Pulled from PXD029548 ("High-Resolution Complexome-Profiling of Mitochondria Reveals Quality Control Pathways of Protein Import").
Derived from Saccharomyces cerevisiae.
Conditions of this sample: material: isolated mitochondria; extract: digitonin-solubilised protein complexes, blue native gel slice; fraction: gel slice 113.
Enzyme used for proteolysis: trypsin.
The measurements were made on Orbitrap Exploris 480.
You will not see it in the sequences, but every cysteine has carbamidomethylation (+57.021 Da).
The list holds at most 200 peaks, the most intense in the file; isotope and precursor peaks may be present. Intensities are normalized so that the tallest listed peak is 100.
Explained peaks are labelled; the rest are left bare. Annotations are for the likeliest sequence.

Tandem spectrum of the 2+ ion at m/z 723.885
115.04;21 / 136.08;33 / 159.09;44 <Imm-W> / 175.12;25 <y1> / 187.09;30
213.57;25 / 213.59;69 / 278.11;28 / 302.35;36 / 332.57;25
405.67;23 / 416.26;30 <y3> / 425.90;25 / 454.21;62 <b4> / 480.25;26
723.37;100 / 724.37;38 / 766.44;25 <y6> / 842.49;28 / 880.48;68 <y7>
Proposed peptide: (-17.03)-QGVWINNVHLQR
Reliability: fairly confident
Formula: C65H99N21O17; Theoretical neutral mass: 1445.7528 Da; Matched intensity: 33%; Backbone bonds with an ion: 5 of 11; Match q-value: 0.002; Neutral mass: 1445.755 Da